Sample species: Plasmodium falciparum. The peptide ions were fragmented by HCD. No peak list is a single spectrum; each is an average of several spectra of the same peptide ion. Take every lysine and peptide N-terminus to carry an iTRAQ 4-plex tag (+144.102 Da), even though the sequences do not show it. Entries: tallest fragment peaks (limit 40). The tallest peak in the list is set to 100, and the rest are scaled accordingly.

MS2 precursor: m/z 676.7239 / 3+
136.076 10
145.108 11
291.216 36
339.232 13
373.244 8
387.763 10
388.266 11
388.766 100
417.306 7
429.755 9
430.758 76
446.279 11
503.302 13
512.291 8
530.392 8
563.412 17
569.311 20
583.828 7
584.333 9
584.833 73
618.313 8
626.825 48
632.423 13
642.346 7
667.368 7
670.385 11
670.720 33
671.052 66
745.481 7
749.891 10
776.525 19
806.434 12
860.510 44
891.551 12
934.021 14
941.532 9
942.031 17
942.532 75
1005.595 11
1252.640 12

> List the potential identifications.
KLSQDYNDVNKK
Assignment confidence: almost certain, 99%

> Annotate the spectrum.
136.076 = Y immonium; 145.108 = intact tag; 291.216 = y1; 339.232 = y3^2; 373.244 = b4^2; 388.766 = y4^2; 417.306 = b1; 430.758 = b5^2; 446.279 = y5^2; 503.302 = y6^2; 512.291 = b6^2; 530.392 = b2; 563.412 = y2; 569.311 = b7^2; 584.833 = y7^2; 618.313 = b8-NH3^2; 626.825 = b8^2; 642.346 = y8^2; 670.720 = prec-H2O^3; 671.052 = prec-NH3^3; 745.481 = b4; 749.891 = y10^2; 776.525 = y4; 806.434 = y11^2; 860.510 = b5; 891.551 = y5; 1005.595 = y6; 1252.640 = b8